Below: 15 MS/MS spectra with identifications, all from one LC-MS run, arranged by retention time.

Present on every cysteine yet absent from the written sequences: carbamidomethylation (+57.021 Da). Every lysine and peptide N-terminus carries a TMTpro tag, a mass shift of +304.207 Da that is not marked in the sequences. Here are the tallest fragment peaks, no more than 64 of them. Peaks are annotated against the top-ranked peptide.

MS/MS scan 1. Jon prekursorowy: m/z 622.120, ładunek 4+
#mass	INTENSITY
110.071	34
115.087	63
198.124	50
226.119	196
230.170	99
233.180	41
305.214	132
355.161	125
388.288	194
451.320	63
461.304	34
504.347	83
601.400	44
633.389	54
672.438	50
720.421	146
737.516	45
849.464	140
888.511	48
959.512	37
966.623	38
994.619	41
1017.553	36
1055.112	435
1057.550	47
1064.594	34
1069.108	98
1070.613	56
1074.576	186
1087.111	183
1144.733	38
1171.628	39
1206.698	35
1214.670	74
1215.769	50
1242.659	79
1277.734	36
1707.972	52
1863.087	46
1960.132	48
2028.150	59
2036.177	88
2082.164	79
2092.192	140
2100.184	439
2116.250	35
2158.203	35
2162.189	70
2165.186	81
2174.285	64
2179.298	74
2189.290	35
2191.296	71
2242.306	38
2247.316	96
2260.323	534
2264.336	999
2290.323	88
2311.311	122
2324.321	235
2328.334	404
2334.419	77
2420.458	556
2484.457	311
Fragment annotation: {"305.214": "intact tag", "451.320": "y1", "1215.769": "y5", "737.516": "b1", "994.619": "b3", "966.623": "a3", "1144.733": "y4", "1277.734": "b6-CH4SO", "1206.698": "b5-CH4SO"}
Call: KQEM(ox)EAFNKK
Probability correct: 90%
Explained intensity: 6%
Bond coverage: 5 of 9
From protein: Spectrin beta chain, non-erythrocytic 2 (Sptbn2, Q9QWN8)
Protein positions: 2228-2237
Protein's organism: Rattus norvegicus

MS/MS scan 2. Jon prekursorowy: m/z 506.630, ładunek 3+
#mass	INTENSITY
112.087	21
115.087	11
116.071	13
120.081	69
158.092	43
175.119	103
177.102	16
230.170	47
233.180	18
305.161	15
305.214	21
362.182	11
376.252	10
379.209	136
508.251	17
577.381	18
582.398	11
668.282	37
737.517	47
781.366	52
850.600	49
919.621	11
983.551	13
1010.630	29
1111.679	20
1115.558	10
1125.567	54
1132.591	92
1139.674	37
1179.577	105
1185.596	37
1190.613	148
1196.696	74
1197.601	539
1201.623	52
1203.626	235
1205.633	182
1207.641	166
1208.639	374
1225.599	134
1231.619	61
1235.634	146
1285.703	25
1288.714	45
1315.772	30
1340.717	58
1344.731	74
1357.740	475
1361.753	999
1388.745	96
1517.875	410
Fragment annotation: {"1517.875": "parent", "379.209": "y3", "175.119": "y1", "1196.696": "b5", "120.081": "F immonium", "781.366": "y6", "850.600": "b2", "737.517": "b1", "158.092": "y1-NH3", "1139.674": "b4", "668.282": "y5", "1010.630": "b3", "305.214": "intact tag", "112.087": "R-NH3 immonium", "1111.679": "a4", "508.251": "y4", "305.161": "y2-NH3", "362.182": "y3-NH3"}
Call: KICEGFR
Probability correct: 90%
Explained intensity: 22%
Bond coverage: 6 of 6
From protein: V-type proton ATPase 116 kDa subunit a 1 (Atp6v0a1, P25286)
Protein positions: 235-241
Protein's organism: Rattus norvegicus

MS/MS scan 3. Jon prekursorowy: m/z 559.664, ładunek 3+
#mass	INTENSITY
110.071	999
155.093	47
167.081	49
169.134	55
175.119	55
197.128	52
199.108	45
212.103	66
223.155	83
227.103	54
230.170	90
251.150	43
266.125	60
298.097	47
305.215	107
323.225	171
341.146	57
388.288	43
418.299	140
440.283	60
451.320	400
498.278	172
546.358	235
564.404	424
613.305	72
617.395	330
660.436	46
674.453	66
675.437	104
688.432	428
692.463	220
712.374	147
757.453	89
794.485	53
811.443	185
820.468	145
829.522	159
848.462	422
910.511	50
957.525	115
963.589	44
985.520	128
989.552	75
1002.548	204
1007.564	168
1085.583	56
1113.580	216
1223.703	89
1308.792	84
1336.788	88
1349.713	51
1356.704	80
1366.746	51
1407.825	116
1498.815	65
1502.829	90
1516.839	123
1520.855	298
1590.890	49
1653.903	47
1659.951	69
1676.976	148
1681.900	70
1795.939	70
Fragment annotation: {"110.071": "H immonium", "688.432": "b4", "564.404": "y2", "848.462": "b5", "451.320": "y1", "617.395": "b3", "546.358": "b2", "692.463": "y3", "1113.580": "b7", "829.522": "y4", "1676.976": "parent", "820.468": "a5", "418.299": "b1", "985.520": "b6", "957.525": "a6", "305.215": "intact tag", "675.437": "y3-NH3", "989.552": "y5", "674.453": "y3-H2O", "266.125": "int(HQ)", "1085.583": "a7", "298.097": "int(CH)", "660.436": "a4"}
Call: LQAACHQLK
Probability correct: 99%
Explained intensity: 59%
Bond coverage: 8 of 8

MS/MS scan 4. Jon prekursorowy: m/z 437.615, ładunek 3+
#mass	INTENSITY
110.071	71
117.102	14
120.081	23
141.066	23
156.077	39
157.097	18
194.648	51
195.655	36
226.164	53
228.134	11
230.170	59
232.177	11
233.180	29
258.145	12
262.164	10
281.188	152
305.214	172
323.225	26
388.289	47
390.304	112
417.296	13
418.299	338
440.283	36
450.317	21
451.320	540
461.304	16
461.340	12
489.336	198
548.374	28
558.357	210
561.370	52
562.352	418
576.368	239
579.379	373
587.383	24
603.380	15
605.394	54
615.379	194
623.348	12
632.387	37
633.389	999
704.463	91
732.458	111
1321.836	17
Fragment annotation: {"633.389": "b4", "451.320": "y1", "562.352": "y2-NH3", "579.379": "y2", "418.299": "b1", "576.368": "b3", "558.357": "b3-H2O", "489.336": "b2", "615.379": "b4-H2O", "305.214": "intact tag", "390.304": "a1", "732.458": "b5", "704.463": "a5", "605.394": "a4", "226.164": "y1 2+", "561.370": "y2-H2O", "548.374": "a3", "157.097": "int(GV)", "461.340": "a2", "228.134": "int(VQ)"}
Call: IASGVQK
Probability correct: 99%
Explained intensity: 84%
Bond coverage: 6 of 6

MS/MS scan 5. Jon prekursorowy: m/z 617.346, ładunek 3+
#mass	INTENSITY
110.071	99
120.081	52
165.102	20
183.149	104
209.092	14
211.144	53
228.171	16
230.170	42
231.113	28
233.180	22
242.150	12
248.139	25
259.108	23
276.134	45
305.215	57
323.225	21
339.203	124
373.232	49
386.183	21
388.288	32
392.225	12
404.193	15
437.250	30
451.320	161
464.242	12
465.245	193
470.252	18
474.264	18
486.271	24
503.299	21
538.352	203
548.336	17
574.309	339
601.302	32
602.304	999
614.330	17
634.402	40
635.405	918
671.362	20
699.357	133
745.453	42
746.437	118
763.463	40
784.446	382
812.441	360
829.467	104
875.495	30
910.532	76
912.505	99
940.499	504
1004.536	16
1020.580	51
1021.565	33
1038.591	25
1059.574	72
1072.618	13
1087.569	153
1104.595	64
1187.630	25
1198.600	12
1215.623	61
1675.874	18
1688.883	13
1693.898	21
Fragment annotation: {"602.304": "b2", "635.405": "y3", "940.499": "b5", "784.446": "a4", "812.441": "b4", "574.309": "a2", "538.352": "y2", "465.245": "b1", "451.320": "y1", "1087.569": "b6", "699.357": "b3", "339.203": "int(PLQ)", "746.437": "y4-NH3", "183.149": "int(PL-CO)", "912.505": "a5", "110.071": "H immonium", "910.532": "y5", "1059.574": "a6", "1215.623": "b7", "305.215": "intact tag", "211.144": "int(PL)", "120.081": "F immonium", "1020.580": "y6-H2O", "373.232": "y4-H2O 2+", "276.134": "int(QF)", "745.453": "y4-H2O", "763.463": "y4", "1021.565": "y6-NH3", "437.250": "a1", "1038.591": "y6", "1187.630": "a7", "248.139": "int(QF-CO)", "486.271": "int(PLQF)", "671.362": "a3", "614.330": "int(PLQFQ)", "404.193": "int(QFQ)", "242.150": "int(LQ)", "1198.600": "b7-NH3"}
Call: CHPLQFQPSK
Probability correct: 99%
Explained intensity: 89%
Bond coverage: 9 of 9
From protein: Arginyl-tRNA--protein transferase 1 (Ate1, A0A8I6AL43)
Protein positions: 79-88
Protein's organism: Rattus norvegicus

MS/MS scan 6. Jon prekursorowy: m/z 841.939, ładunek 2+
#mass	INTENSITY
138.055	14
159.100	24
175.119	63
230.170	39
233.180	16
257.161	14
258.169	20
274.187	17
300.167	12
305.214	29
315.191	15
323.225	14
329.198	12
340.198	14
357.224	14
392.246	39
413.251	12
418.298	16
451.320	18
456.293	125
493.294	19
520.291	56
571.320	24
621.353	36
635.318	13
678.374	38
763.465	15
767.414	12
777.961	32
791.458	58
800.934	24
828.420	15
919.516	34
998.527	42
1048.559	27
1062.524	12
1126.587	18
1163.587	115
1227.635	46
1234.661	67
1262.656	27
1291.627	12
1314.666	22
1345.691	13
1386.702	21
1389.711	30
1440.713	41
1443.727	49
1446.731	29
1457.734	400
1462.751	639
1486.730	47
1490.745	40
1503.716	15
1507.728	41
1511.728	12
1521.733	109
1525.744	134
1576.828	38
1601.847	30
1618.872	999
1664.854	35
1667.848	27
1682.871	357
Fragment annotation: {"1682.871": "parent", "456.293": "y4-CH4SO", "1163.587": "b8", "1234.661": "a9", "175.119": "y1", "791.458": "b5", "520.291": "y4", "1227.635": "y11-CH4SO", "998.527": "y9-CH4SO", "1490.745": "b11-H2O", "392.246": "b1", "678.374": "b4", "621.353": "b3", "919.516": "b6", "305.214": "intact tag", "1048.559": "b7", "1262.656": "b9", "571.320": "y5-CH4SO", "493.294": "b2", "1126.587": "y10-CH4SO", "274.187": "y2", "763.465": "a5", "828.420": "y7-CH4SO", "357.224": "y3-CH4SO", "257.161": "y2-NH3", "1345.691": "b10-CH4SO", "635.318": "y5", "1062.524": "y9", "1291.627": "y11"}
Call: STQGLQEDVM(ox)VR
Probability correct: 90%
Explained intensity: 32%
Bond coverage: 11 of 11
From protein: A-kinase anchoring protein 5 (Akap5, A0ABK0M644)
Protein positions: 178-189
Protein's organism: Rattus norvegicus

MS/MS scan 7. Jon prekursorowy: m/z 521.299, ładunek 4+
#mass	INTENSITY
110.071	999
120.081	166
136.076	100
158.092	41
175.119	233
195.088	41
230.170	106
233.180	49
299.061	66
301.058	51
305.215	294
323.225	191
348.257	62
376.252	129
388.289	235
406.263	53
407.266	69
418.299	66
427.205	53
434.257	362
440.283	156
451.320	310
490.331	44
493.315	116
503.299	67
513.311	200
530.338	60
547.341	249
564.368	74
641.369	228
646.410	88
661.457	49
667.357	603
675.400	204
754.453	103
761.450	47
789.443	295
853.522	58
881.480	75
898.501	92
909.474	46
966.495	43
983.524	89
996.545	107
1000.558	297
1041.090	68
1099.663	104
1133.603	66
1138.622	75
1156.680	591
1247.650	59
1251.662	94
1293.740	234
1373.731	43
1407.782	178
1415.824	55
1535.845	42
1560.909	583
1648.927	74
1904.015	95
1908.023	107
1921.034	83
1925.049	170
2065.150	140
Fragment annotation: {"110.071": "H immonium", "667.357": "y5", "1156.680": "y7", "434.257": "b1", "789.443": "b4", "305.215": "intact tag", "547.341": "b2", "1293.740": "y8", "175.119": "y1", "675.400": "b3", "1407.782": "y9", "120.081": "F immonium", "1099.663": "y6", "983.524": "b6", "1648.927": "y11", "1415.824": "b7", "406.263": "a1", "761.450": "a4", "909.474": "b5-NH3", "490.331": "int(GK)", "966.495": "b6-NH3", "1535.845": "y10", "195.088": "int(HG)", "158.092": "y1-NH3"}
Call: ELQNHGKPFTFR
Probability correct: 99%
Explained intensity: 51%
Bond coverage: 8 of 11
From protein: Metabolism of cobalamin associated A (Mmaa, A0ABK0LT57)
Protein positions: 131-142
Protein's organism: Rattus norvegicus

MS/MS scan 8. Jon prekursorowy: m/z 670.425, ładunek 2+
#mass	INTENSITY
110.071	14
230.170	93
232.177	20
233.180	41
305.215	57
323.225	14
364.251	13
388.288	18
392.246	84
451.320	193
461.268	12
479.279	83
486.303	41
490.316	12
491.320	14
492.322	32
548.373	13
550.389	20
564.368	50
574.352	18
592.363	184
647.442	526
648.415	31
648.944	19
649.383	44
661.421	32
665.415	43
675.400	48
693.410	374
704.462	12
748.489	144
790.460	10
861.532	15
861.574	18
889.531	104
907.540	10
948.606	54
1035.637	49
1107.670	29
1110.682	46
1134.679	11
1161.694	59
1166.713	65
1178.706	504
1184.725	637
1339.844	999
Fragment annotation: {"1339.844": "parent", "647.442": "y3", "693.410": "b4", "451.320": "y1", "592.363": "b3", "748.489": "y4", "889.531": "b6", "392.246": "b1", "479.279": "b2", "305.215": "intact tag", "948.606": "y6", "564.368": "a3", "675.400": "b4-H2O", "665.415": "a4", "661.421": "parent-H2O 2+", "550.389": "y2", "574.352": "b3-H2O", "861.574": "y5", "861.532": "a6", "364.251": "a1", "461.268": "b2-H2O", "790.460": "b5"}
Call: SSLTPVK
Probability correct: 99%
Explained intensity: 63%
Bond coverage: 6 of 6
From protein: Rho GTPase-activating protein 39 (Arhgap39, A6HSD4)
Protein positions: 529-535
Protein's organism: Rattus norvegicus

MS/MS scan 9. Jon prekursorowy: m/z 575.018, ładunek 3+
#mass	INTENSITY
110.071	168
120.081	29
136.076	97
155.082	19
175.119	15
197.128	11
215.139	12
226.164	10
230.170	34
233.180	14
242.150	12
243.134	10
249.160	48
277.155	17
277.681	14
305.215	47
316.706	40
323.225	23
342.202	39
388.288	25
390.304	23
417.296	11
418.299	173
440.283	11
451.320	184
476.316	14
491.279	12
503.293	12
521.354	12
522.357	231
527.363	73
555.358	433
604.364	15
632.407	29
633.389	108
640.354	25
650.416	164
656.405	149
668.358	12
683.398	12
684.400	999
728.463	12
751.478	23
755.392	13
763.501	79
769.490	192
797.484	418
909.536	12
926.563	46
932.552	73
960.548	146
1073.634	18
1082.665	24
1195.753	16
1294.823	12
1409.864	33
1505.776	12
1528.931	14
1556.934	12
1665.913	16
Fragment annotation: {"684.400": "b3", "555.358": "b2", "797.484": "b4", "522.357": "y2", "769.490": "a4", "451.320": "y1", "418.299": "b1", "110.071": "H immonium", "650.416": "y3", "656.405": "a3", "960.548": "b5", "633.389": "y3-NH3", "136.076": "Y immonium", "763.501": "y4", "527.363": "a2", "932.552": "a5", "249.160": "int(IY-CO)", "305.215": "intact tag", "926.563": "y5", "632.407": "y3-H2O", "390.304": "a1", "1073.634": "b6", "277.155": "int(IY)", "909.536": "y5-NH3", "242.150": "int(IQ)", "215.139": "int(EI-CO)", "243.134": "int(EI)", "226.164": "y1 2+"}
Call: LHEIYIQAK
Probability correct: 99%
Explained intensity: 87%
Bond coverage: 8 of 8
From protein: Protocadherin gamma-C3 (Pcdhgc3, I6LBX8)
Protein positions: 317-325
Protein's organism: Rattus norvegicus

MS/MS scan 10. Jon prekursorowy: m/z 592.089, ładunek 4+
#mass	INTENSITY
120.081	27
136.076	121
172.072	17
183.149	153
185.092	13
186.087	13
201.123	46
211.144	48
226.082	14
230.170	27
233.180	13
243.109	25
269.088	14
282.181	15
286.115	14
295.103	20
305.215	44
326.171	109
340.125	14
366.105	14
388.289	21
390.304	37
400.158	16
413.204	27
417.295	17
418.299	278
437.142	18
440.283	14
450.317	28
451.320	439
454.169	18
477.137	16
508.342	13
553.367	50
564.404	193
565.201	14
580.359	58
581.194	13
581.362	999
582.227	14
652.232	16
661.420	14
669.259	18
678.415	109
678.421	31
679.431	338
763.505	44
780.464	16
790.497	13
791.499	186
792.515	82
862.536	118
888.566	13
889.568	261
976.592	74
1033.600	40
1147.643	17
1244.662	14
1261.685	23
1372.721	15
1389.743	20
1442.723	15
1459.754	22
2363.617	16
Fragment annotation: {"581.362": "b2", "451.320": "y1", "679.431": "y3", "418.299": "b1", "889.568": "y5", "564.404": "y2", "791.499": "b4", "183.149": "int(PI-CO)", "136.076": "Y immonium", "862.536": "b5", "678.415": "b3", "326.171": "int(PID)", "792.515": "y4", "553.367": "a2", "211.144": "int(PI)", "763.505": "a4", "305.215": "intact tag", "1033.600": "b7", "390.304": "a1", "413.204": "int(SPID)", "243.109": "int(NQ)", "1261.685": "b9", "1459.754": "b11-NH3", "1389.743": "b10", "172.072": "int(NG)", "1147.643": "b8", "400.158": "int(NGNN)", "1372.721": "b10-NH3", "282.181": "int(PIA)", "661.420": "y3-H2O", "286.115": "int(NGN)", "1244.662": "b9-NH3", "186.087": "int(AN)", "185.092": "int(SP)"}
Call: LYPIANGNNQSPIDIK
Probability correct: 99%
Explained intensity: 86%
Bond coverage: 14 of 15
From protein: Carbonic anhydrase 1 (Ca1, B0BNN3)
Protein positions: 20-35
Protein's organism: Rattus norvegicus

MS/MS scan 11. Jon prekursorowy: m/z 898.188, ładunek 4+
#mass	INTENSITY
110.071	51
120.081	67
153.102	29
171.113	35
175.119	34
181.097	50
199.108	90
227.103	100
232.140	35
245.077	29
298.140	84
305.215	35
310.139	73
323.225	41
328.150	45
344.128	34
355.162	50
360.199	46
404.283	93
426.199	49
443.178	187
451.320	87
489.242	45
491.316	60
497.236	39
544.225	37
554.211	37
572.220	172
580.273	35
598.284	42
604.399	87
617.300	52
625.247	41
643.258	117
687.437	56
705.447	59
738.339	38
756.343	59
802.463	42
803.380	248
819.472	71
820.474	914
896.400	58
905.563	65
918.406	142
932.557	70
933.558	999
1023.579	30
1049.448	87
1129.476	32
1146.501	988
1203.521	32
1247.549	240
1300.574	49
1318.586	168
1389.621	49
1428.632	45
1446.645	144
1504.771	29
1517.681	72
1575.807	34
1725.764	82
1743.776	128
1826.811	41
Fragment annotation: {"933.558": "b6", "1146.501": "y9", "820.474": "b5", "803.380": "y6", "1247.549": "y10", "443.178": "int(PTED)", "572.220": "int(PTEDE)", "1318.586": "y11", "1446.645": "y13", "918.406": "y7", "1743.776": "y16", "643.258": "int(PTEDEA)", "227.103": "int(PE)", "404.283": "b1", "199.108": "int(PT)", "604.399": "b3", "1049.448": "y8", "298.140": "int(PEA)", "1725.764": "y16-H2O", "310.139": "int(PTE-H2O)", "1517.681": "y14", "905.563": "a6", "491.316": "b2", "705.447": "b4", "687.437": "b4-H2O", "617.300": "y5", "181.097": "int(PT-H2O)", "355.162": "int(PEAG)", "1300.574": "y11-H2O", "426.199": "int(PEAGA)", "1389.621": "y12", "360.199": "y3", "489.242": "y4", "328.150": "int(PTE)", "1428.632": "y13-H2O", "802.463": "b5-H2O", "1826.811": "y17-H2O", "497.236": "int(PEAGAA)", "171.113": "int(LG)", "232.140": "y2", "305.215": "intact tag", "175.119": "y1", "344.128": "int(PMD)", "1575.807": "b12", "1129.476": "y9-NH3", "245.077": "int(ED)", "1504.771": "b11"}
Call: VSLTDIPTEDEALGTPEAGAATPMDWQEQGR
Probability correct: 99%
Explained intensity: 88%
Bond coverage: 23 of 30
From protein: Striated muscle-specific serine/threonine-protein kinase (Speg, Q63638)
Protein positions: 1953-1983
Protein's organism: Rattus norvegicus

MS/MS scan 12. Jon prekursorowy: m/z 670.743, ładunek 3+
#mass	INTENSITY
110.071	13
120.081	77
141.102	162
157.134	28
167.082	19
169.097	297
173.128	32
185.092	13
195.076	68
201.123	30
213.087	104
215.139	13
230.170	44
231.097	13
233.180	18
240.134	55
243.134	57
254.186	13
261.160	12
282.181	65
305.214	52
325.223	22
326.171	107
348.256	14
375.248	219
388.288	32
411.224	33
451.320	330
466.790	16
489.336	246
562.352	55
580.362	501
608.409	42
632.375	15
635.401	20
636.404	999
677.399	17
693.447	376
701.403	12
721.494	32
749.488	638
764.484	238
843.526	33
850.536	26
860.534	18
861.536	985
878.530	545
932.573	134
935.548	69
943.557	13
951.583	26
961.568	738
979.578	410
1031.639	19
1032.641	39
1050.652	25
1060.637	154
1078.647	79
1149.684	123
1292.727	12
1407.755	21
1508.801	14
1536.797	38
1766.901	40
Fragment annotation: {"636.404": "b3", "861.536": "y5", "961.568": "b6-H2O", "749.488": "b4", "878.530": "b5", "580.362": "y2", "979.578": "b6", "693.447": "y3", "451.320": "y1", "169.097": "int(AP)", "489.336": "b2", "764.484": "y4", "141.102": "int(AP-CO)", "1060.637": "b7-H2O", "932.573": "y6", "1149.684": "b8", "213.087": "int(ET-H2O)", "1078.647": "b7", "120.081": "F immonium", "282.181": "int(PAI)", "243.134": "int(LE)", "240.134": "int(APA)", "562.352": "y2-H2O", "305.214": "intact tag", "608.409": "a3", "411.224": "int(PAIE)", "843.526": "y5-H2O", "721.494": "a4", "173.128": "int(TV-CO)", "201.123": "int(TV)", "951.583": "a6", "850.536": "a5", "1050.652": "a7", "1031.639": "y7", "466.790": "y6 2+", "348.256": "a1", "215.139": "int(LE-CO)", "231.097": "int(ET)", "261.160": "int(LF)"}
Call: ALFLETVAPAIEK
Probability correct: 99%
Explained intensity: 89%
Bond coverage: 11 of 12

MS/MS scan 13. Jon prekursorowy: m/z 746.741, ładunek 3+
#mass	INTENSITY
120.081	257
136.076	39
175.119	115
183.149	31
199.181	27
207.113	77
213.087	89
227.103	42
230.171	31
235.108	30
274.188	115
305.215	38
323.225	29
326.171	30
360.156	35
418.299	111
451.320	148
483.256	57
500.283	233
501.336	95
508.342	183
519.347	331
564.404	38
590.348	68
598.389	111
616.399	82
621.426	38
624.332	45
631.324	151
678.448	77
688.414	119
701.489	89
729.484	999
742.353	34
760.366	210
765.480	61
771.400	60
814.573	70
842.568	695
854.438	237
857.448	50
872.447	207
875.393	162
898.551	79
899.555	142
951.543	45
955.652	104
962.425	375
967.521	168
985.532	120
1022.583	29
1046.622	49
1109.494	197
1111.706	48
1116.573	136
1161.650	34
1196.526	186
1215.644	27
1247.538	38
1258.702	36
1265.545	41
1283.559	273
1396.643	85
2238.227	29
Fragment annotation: {"729.484": "b4", "842.568": "b5", "962.425": "y8", "519.347": "b2", "1283.559": "y11", "120.081": "F immonium", "500.283": "y4", "760.366": "y6", "1109.494": "y9", "1196.526": "y10", "875.393": "y7", "631.324": "y5", "175.119": "y1", "274.188": "y2", "598.389": "b3-H2O", "418.299": "b1", "955.652": "b6", "501.336": "b2-H2O", "701.489": "a4", "1396.643": "y12", "616.399": "b3", "207.113": "int(SF-CO)", "814.573": "a5", "483.256": "y4-NH3", "1111.706": "b8-H2O", "227.103": "int(PE)", "1265.545": "y11-H2O", "305.215": "intact tag", "742.353": "y6-H2O", "326.171": "int(PEV)", "235.108": "int(SF)"}
Call: LTPLLLSSFSDEMPEVR
Probability correct: 99%
Explained intensity: 68%
Bond coverage: 15 of 16
From protein: Dynein, axonemal, assembly factor 5 (Dnaaf5, A0ABK0LDA6)
Protein positions: 282-298
Protein's organism: Rattus norvegicus

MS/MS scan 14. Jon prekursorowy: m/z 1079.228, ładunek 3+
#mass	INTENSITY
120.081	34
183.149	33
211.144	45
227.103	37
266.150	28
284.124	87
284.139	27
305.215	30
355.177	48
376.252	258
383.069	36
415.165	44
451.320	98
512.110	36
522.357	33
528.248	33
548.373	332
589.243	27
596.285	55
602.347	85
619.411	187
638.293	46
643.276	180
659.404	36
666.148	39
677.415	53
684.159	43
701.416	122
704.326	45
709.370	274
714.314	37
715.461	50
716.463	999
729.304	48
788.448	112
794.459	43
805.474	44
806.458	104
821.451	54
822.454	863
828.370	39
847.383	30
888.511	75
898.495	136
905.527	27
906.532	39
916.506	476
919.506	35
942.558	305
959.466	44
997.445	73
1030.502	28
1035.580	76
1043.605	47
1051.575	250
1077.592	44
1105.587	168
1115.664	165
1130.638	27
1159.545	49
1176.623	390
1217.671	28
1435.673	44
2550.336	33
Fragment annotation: {"716.463": "y4", "822.454": "b4", "1176.623": "b7", "942.558": "y6", "709.370": "b3", "619.411": "y3", "643.276": "int(PADMLD)", "1105.587": "b6", "451.320": "y1", "284.124": "int(PAD)", "596.285": "b2", "355.177": "int(PWA)", "1043.605": "y7", "638.293": "int(PWAPAD)", "211.144": "int(LP)", "1077.592": "a6", "415.165": "int(PADM)", "794.459": "a4", "227.103": "int(PE)", "919.506": "b5", "183.149": "int(LP-CO)", "528.248": "int(PADML)", "522.357": "y2", "305.215": "intact tag", "266.150": "int(PPA)", "1217.671": "y9", "284.139": "int(PW)", "1130.638": "y8"}
Call: CMLLPWAPADMLDLSSSTPEPPAK
Probability correct: 99%
Explained intensity: 57%
Bond coverage: 14 of 23
From protein: Tubulin tyrosine ligase like 12 (Ttll12, D4A1Q9)
Protein positions: 298-321
Protein's organism: Rattus norvegicus

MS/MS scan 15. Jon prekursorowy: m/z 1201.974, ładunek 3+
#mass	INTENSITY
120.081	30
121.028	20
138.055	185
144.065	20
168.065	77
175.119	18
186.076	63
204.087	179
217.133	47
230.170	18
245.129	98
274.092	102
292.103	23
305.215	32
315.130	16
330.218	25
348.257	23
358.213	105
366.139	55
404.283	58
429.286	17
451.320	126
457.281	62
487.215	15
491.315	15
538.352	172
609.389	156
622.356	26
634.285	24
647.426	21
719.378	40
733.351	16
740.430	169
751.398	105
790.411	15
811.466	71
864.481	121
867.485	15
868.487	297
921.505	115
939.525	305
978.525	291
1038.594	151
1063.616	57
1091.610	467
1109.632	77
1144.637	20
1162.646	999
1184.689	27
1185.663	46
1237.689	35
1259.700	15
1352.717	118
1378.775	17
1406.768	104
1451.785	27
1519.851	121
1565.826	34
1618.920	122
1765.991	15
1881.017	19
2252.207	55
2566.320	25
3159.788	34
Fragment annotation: {"1162.646": "b9", "1091.610": "b8", "939.525": "y7", "868.487": "y6", "978.525": "b7", "538.352": "y2", "740.430": "y4", "609.389": "y3", "1038.594": "y8", "451.320": "y1", "1618.920": "b13", "864.481": "b5", "1519.851": "b12", "1352.717": "y11", "921.505": "b6", "358.213": "int(PFI)", "751.398": "b4", "1406.768": "b11", "245.129": "int(PF)", "1109.632": "y9", "811.466": "y5", "457.281": "int(PFIV)", "404.283": "b1", "1063.616": "a8", "2252.207": "b19", "217.133": "int(PF-CO)", "719.378": "int(PFIVFD)", "1237.689": "y10", "1565.826": "y13", "305.215": "intact tag", "120.081": "F immonium", "1451.785": "y12", "622.356": "b3", "2566.320": "b22", "1144.637": "b9-H2O", "1881.017": "b15", "1378.775": "a11", "315.130": "int(DQA)", "1765.991": "b14", "491.315": "b2", "1259.700": "b10"}
Call: VSMELGGLAPFIVFDSANVDQAVAGAMASK
Probability correct: 99%
Explained intensity: 83%
Bond coverage: 28 of 29
From protein: Succinate-semialdehyde dehydrogenase, mitochondrial (Aldh5a1, P51650)
Protein positions: 291-320
Protein's organism: Rattus norvegicus

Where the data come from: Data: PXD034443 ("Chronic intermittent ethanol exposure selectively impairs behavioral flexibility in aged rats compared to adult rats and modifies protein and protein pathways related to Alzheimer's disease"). The sample analysed here came from Rattus norvegicus. Experimental condition: material: hippocampus; time: young adult (8 weeks old at start); tmt mix: ethanol gavage and water gavage rats; fraction: 12. Enzyme used for proteolysis: trypsin. For these measurements the instrument was Q Exactive HF.